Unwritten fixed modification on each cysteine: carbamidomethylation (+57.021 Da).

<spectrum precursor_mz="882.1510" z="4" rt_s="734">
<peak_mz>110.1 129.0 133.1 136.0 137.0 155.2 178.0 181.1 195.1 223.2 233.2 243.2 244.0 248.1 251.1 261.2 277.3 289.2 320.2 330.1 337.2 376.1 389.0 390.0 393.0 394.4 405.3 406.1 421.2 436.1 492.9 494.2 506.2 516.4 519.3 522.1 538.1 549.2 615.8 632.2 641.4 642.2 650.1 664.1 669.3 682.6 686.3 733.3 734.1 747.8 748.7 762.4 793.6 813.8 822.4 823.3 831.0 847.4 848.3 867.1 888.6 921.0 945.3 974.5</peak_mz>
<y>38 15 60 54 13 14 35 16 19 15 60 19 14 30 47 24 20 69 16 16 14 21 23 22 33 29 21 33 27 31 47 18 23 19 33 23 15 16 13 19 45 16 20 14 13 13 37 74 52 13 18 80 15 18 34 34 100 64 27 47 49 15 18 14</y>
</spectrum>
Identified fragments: y3 +CAR at 406.1, y4 +I at 519.3, y5 +I at 632.2, y6 +T at 733.3, y7 +N at 847.4, y8++ +H at 492.9, y14++ at 734.1, y15++ +G at 762.4, y16++ +H at 831.0, y17++ +D at 888.6, y19++ +TA at 974.5, b2 +YS at 251.1, b5 +CQF at 686.3, b4-NH3 at 522.1, a2 at 223.2, y19+++ or y12++ at 650.1, H immonium at 110.1, Y immonium at 136.0, y7 M+1 at 848.3
Peptide candidates: {"YSCQFIEM(ox)CLMVTADHGPAVSGAHNTIICAR": 0.55, "YSCQFIEMCLM(ox)VTADHGPAVSGAHNTIICAR": 0.40}
Same sequence; the site is what is uncertain.

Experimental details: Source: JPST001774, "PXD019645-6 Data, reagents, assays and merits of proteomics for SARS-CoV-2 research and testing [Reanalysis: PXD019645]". Proteins were proteolysed with trypsin. Instrument | Orbitrap Fusion Lumos. The fragment scans are low resolution (about ±0.5 m/z).